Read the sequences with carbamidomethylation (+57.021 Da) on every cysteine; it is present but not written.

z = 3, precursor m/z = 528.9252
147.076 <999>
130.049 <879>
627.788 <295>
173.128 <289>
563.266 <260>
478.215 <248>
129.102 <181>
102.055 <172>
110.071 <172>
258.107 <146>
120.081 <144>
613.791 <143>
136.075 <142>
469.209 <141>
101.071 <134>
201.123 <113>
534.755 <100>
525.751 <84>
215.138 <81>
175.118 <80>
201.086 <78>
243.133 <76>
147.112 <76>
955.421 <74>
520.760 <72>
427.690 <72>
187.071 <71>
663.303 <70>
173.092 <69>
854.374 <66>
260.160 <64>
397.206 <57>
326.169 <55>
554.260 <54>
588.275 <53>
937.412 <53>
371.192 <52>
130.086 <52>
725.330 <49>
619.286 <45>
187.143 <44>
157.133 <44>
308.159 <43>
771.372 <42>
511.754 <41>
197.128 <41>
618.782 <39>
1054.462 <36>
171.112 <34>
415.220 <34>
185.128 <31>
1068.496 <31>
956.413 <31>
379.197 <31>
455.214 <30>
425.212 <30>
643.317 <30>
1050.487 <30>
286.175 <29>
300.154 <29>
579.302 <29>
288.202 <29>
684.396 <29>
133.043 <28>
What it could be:
1. SISHYHETLGEALQ - 99%
Modified residues: none; Chemical formula: C69H105N19O24; Mass error: -2.7 ppm; Intensity explained: 81%; Source protein: Transmembrane 9 superfamily member 3 (TM9SF3, Q9HD45); Protein positions: 72-85; Protein's organism: Homo sapiens; Measured neutral mass: 1583.754 Da; Peptide ends: one end was not made by the enzyme; Residues whose order the peaks leave open: S1-I2, S3-H4
Marked peaks: 101.07 [imm. Q], 102.06 [imm. E], 110.07 [imm. H], 130.05 [y1-NH3], 136.08 [imm. Y], 147.08 [y1], 157.13 [internal AL-CO], 171.11 [internal LG], 173.09 [internal EA-CO], 173.13 [a2], 185.13 [internal AL], 187.07 [internal GE], 187.14 [internal TL-CO], 197.13 [internal TL-H2O], 201.09 [internal EA], 201.12 [b2], 215.14 [internal TL], 243.13 [y2-NH3], 258.11 [internal GEA], 260.16 [y2], 300.15 [internal LGE], 371.19 [internal LGEA], 425.21 [b4], 427.69 [b7^2], 469.21 [b8-H2O^2], 478.22 [b8^2], 525.75 [b9-H2O^2], 534.76 [b9^2], 554.26 [b10-H2O^2], 563.27 [b10^2], 588.28 [b5], 618.78 [b11-H2O^2], 619.29 [b11-H2O^2 13C], 627.79 [b11^2], 663.30 [b12^2], 725.33 [b6], 854.37 [b7], 937.41 [b8-H2O], 955.42 [b8], 1050.49 [b9-H2O], 1068.50 [b9]

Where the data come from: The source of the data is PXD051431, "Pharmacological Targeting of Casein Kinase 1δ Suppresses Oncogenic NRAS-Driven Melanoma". Species sampled: Homo sapiens. The study asks how oncogenic NRAS Q61 mutants are stabilised in melanoma and identifies CK1δ and the deubiquitinase USP46 as regulators. Tandem affinity purification coupled to mass spectrometry was used to find interactors of FLAG-S-tagged NRAS Q61R and USP46, compared with an empty vector control, in melanoma cells. Sample conditions: material: cells; treatment: bait: FLAG-S-USP46; extract: tandem affinity purification (anti-FLAG then S-protein). Enzyme used for proteolysis: trypsin. Note that the data were acquired on Q Exactive with HCD fragmentation.